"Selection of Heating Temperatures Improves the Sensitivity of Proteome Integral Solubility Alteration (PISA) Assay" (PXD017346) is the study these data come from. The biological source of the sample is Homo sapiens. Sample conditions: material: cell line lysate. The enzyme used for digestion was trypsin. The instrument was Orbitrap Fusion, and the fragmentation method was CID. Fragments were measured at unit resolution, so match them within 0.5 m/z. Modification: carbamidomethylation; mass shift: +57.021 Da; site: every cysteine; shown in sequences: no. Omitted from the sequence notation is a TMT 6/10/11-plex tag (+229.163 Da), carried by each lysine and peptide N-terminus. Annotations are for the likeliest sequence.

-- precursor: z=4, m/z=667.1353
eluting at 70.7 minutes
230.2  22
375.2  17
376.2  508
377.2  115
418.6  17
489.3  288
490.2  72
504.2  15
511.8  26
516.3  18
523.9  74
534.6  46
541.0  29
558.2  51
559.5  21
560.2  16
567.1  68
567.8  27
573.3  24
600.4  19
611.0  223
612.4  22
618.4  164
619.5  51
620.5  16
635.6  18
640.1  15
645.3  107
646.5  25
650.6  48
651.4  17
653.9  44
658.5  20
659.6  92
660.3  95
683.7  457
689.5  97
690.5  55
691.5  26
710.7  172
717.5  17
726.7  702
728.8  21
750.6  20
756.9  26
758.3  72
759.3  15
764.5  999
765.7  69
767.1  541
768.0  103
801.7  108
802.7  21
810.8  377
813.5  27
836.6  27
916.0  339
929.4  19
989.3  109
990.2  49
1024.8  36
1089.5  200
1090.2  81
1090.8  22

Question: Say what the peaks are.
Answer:
376.2: y1+
377.2: y1+ iso1
489.3: y2+
490.2: y2+ iso1
523.9: y7++
612.4: b3-H2O+
618.4: y3+
619.5: y3+ iso1
645.3: b9-NH3++ or b9-H2O++
653.9: b9++
689.5: y4+
690.5: y4+ iso1
710.7: b10++
767.1: b11++
801.7: b12-H2O++
810.8: b12++
836.6: y5+
989.3: b15++
1024.8: b16++
1089.5: b17++

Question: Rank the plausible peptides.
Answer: RPFSQCLSTIISPLFAELK (confidence 0.99)

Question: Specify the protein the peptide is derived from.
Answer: Serine/threonine-protein kinase 24 (STK24, Q9Y6E0), residues 370 to 388.